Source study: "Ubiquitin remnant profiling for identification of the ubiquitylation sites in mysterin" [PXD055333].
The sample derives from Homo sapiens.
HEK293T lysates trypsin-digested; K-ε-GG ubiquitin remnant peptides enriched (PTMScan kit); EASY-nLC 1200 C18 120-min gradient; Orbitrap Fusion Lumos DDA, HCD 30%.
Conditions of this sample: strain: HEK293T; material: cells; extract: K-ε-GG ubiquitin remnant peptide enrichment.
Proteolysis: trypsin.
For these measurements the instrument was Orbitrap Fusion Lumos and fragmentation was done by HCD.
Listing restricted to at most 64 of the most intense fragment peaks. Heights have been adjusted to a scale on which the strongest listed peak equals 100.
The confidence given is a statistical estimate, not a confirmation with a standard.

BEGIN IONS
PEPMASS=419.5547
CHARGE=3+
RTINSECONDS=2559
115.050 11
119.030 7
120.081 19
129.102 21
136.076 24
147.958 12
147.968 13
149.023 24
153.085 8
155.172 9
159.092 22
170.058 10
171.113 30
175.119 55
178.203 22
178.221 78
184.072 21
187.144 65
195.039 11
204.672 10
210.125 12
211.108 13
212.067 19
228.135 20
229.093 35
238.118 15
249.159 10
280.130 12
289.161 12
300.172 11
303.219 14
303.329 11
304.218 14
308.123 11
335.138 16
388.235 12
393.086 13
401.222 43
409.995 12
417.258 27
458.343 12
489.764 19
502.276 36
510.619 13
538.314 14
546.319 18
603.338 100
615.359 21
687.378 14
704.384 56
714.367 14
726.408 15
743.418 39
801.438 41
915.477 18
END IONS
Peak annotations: 175.119 (y1), 417.258 (y2), 603.338 (y3), 704.384 (y4), 801.438 (y5), 401.222 (y5(2+)), 915.477 (y6), 229.093 (b2), 212.067 (b2-NH3), 159.092 (imm. W)
Proposed sequence: NNLNPTWK[GG]R [high, 99%]
Mods: a diglycine remnant of ubiquitin on K8
Calculated mass: 1255.6422 Da
Cleavages seen: 7 of 8
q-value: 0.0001
Organism: Homo sapiens
Neutral mass: 1255.642 Da